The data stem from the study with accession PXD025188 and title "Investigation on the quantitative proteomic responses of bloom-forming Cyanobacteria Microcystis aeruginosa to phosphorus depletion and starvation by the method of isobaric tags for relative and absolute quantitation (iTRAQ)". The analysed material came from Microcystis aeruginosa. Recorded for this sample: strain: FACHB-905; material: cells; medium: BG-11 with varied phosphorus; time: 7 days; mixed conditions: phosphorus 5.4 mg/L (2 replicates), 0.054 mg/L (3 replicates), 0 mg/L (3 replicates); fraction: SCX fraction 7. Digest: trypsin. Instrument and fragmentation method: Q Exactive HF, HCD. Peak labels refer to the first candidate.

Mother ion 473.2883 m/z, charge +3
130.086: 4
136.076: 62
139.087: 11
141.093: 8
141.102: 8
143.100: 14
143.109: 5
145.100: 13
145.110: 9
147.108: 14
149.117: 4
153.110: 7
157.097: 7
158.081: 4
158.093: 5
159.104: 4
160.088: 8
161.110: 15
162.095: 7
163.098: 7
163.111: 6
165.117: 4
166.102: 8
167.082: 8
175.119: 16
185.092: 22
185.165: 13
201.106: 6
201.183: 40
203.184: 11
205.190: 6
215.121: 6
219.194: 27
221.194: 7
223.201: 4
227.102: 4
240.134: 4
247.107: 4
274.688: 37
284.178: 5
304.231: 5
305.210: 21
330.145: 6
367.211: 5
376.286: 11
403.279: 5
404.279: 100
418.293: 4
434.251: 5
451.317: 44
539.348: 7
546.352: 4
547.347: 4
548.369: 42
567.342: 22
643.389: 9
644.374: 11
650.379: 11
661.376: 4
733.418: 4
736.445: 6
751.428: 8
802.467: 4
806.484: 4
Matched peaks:
136.076 → Imm-Y
274.688 → y2^2+
305.210 → intact tag
376.286 → a1
404.279 → b1
451.317 → y1
539.348 → a2
548.369 → y2
567.342 → b2
650.379 → b3-18
751.428 → b4-18
Best match: [iTRAQ8plex]-VYTTTPK[iTRAQ8plex], probability 0.85
Mods: an iTRAQ 8-plex tag on the N-terminus and an iTRAQ 8-plex tag on K7 | Formula: C51[13C]14H108N14[15N]2O18 | Calculated monoisotopic mass: 1416.8438 Da | Bond coverage: 4 of 6 | Source protein: Small ribosomal subunit protein uS12 (rpsL, B0JSE3) | Organism: Microcystis aeruginosa | Neutral mass: 1416.843 Da | Order taken from the database: none